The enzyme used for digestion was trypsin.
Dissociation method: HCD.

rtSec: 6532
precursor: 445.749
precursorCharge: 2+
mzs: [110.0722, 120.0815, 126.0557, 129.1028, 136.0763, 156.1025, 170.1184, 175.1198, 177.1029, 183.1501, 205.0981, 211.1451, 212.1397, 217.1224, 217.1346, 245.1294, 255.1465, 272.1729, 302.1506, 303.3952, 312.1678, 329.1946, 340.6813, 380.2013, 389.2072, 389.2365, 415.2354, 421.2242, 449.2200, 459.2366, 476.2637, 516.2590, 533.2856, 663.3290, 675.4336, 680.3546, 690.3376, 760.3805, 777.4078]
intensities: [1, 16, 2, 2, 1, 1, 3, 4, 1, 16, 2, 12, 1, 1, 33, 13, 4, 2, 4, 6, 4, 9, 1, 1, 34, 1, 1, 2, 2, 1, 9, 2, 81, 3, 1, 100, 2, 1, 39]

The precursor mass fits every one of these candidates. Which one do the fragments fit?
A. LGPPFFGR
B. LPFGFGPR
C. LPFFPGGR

Answer: B

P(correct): 0.99
Peak annotations: y1 (175.1198) | y2 (272.1729) | y3 (329.1946) | y4 (476.2637) | y5 (533.2856) | y6 (680.3546) | y6(2+) (340.6813) | y7 (777.4078) | y7(2+) (389.2072) | b2 (211.1451) | b4 (415.2354) | y2-17 (255.1465) | y3-17 (312.1678) | y4-17 (459.2366) | y5-17 (516.2590) | y6-17 (663.3290) | y7-17 (760.3805) | a2 (183.1501) | int FG-28 (177.1029) | int FG (205.0981) | int PF-28 (217.1346) | int PF (245.1294) | int PFG (302.1506) | int PFGF (449.2200) | imm F (120.0815)